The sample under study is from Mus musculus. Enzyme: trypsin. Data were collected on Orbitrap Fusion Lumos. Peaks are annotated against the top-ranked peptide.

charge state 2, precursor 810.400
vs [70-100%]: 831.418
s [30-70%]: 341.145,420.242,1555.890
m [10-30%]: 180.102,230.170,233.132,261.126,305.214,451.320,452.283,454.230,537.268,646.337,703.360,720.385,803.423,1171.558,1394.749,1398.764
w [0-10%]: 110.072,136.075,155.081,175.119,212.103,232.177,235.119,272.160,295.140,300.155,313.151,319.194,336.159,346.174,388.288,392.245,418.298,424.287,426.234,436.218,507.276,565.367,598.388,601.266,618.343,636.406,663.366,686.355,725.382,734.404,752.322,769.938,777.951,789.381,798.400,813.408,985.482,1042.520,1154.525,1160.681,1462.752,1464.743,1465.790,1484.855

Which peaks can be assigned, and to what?
336.159	y3 +M[Oxidation]LG
789.381	y8
420.242	b1 +[TMTpro]-D
646.337	b3 +PE
703.360	b4 +G
831.418	b5 +Q
1042.520	b8 +PGG
1171.558	b9 +E
272.160	y3-CH4SO
725.382	y8-CH4SO
813.408	b5-H2O
1154.525	b9-NH3
392.245	a1
618.343	a3
803.423	a5
212.103	internal PGG
300.155	internal GEL
341.145	internal PGGE
454.230	internal PGGEL
601.266	internal PGGELM[Oxidation]
305.214	intact tag

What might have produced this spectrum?
[TMTpro]-DPEGQPGGELM[Oxidation]LG
Posterior probability: 0.99